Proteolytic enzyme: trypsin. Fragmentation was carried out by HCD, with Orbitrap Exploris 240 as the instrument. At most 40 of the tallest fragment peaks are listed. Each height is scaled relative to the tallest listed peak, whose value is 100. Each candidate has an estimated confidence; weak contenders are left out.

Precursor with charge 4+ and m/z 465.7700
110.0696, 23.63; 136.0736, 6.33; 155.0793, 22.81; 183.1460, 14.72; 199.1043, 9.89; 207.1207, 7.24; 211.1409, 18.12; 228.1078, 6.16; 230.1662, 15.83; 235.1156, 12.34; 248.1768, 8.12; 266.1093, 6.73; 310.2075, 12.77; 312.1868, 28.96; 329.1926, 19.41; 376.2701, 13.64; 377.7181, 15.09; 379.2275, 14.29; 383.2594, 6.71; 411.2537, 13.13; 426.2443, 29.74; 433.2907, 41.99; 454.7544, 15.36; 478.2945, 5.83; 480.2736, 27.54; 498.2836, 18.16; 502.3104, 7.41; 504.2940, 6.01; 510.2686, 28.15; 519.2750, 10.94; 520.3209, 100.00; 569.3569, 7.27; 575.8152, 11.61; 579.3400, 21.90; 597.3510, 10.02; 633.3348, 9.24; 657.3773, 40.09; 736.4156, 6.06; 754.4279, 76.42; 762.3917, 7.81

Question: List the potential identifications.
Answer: TPLVSVLLEGPPHSGK(+229.16) (prob. 0.98)

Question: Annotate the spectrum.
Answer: y3 at 520.3209 | y5 at 754.4279 | y2 at 433.2907 | y4 at 657.3773 | y6^2 at 426.2443 | b3 at 312.1868 | y8-H2O^2 at 510.2686 | b5-H2O at 480.2736 | Imm-H at 110.0696 | int(GP) at 155.0793 | b6-H2O at 579.3400 | y4^2 at 329.1926 | b5 at 498.2836 | int(PL) at 211.1409 | whole tag at 230.1662 | y7^2 at 454.7544 | y5^2 at 377.7181 | int(PL-CO) at 183.1460 | y1 at 376.2701 | b4 at 411.2537 | int(PLV) at 310.2075 | int(PH) at 235.1156 | y9^2 at 575.8152 | y8^2 at 519.2750 | b6 at 597.3510 | b2 at 199.1043 | y3-H2O at 502.3104 | a6 at 569.3569 | int(PH-CO) at 207.1207 | a4 at 383.2594 | y5-H2O at 736.4156